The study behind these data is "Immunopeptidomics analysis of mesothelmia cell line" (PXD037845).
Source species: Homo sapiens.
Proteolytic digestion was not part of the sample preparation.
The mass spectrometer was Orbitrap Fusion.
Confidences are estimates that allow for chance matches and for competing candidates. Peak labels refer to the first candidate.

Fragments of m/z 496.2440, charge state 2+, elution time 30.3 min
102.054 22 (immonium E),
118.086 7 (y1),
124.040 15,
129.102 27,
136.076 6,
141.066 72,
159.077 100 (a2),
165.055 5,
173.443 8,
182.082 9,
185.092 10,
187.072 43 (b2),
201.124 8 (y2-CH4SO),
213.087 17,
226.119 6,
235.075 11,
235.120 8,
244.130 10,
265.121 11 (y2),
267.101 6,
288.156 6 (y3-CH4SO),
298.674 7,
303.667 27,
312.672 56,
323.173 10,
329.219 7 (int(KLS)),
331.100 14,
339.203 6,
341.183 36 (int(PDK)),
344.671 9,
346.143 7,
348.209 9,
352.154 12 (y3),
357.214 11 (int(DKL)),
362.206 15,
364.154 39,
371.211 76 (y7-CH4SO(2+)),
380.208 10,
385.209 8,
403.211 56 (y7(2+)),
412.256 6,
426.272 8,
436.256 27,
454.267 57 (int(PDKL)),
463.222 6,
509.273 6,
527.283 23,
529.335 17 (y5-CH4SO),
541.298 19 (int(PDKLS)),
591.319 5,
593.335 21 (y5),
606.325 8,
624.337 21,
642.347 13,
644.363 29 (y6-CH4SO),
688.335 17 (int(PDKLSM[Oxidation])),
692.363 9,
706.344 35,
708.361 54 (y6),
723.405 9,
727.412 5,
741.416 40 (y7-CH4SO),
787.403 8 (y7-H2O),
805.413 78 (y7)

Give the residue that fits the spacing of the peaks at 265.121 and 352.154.
The two peaks differ by 87.033; this matches serine (S), residue mass 87.032.

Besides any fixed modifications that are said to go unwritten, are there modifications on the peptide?
Yes. To report: oxidation on M8.

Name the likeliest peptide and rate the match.
1. GEPDKLSM[Oxidation]V [confident]

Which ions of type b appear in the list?
b2.

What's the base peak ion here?
m/z 159.077, ion a2, the first 2 residues (GE), charge 1+, minus CO.

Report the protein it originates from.
[F-actin]-monooxygenase MICAL3 (MICAL3, Q7RTP6), residues 605 to 613.